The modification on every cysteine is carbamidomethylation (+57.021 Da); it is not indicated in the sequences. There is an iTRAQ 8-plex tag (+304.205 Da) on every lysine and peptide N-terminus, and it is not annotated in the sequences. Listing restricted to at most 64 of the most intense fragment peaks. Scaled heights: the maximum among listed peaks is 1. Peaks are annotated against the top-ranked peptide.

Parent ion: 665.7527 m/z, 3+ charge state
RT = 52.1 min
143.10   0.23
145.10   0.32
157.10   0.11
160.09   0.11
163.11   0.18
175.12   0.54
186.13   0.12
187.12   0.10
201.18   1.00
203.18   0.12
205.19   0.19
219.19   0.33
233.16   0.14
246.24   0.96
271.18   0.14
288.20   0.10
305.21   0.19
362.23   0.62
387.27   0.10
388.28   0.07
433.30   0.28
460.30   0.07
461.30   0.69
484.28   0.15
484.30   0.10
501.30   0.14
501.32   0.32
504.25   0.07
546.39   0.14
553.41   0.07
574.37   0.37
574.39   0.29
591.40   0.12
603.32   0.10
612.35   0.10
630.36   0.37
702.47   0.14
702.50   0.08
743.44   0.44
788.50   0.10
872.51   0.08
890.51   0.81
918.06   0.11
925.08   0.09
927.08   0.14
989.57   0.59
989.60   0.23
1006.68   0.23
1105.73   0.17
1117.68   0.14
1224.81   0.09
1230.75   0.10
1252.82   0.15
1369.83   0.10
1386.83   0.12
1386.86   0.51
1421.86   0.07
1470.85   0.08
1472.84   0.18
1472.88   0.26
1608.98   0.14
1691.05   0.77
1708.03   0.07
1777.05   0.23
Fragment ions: 175.12 is y1, 271.18 is y2-NH3, 288.20 is y2, 305.21 is intact tag, 362.23 is b1, 387.27 is y3, 433.30 is a2, 461.30 is b2, 484.28 is y4-NH3, 501.32 is y4, 504.25 is FLEN internal, 546.39 is a3, 574.39 is b3, 612.35 is y5-H2O, 630.36 is y5, 743.44 is y6, 872.51 is y7-H2O, 890.51 is y7, 989.57 is y8, 1006.68 is b4, 1105.73 is b5, 1252.82 is b6, 1421.86 is y9, 1608.98 is b9, 1691.05 is b10-NH3, 1708.03 is b10
Putative IDs: {"GVLKVFLENVIR": "near certain, 99%"}
Mods: only the fixed ones
Formula: C79[13C]14H159N23[15N]2O22
Calculated mass: 1994.2502 Da
Precursor error: -7.0 ppm
Explained intensity: 50%
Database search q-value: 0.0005
Neutral mass: 1994.236 Da

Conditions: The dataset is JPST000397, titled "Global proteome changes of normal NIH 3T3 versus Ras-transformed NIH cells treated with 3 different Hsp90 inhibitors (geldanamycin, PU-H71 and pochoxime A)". Sample from Mus musculus. Experimental condition: material: cultured fibroblast cells; time: 24 h treatment; medium: DMEM with 10% fetal bovine serum; mixed in run: normal NIH-3T3 and Ras-transformed NIH-3T3 cells treated with vehicle (DMSO), geldanamycin, PU-H71 or pochoxime A. Enzyme: trypsin. Tandem mass spectra were obtained on TripleTOF 5600.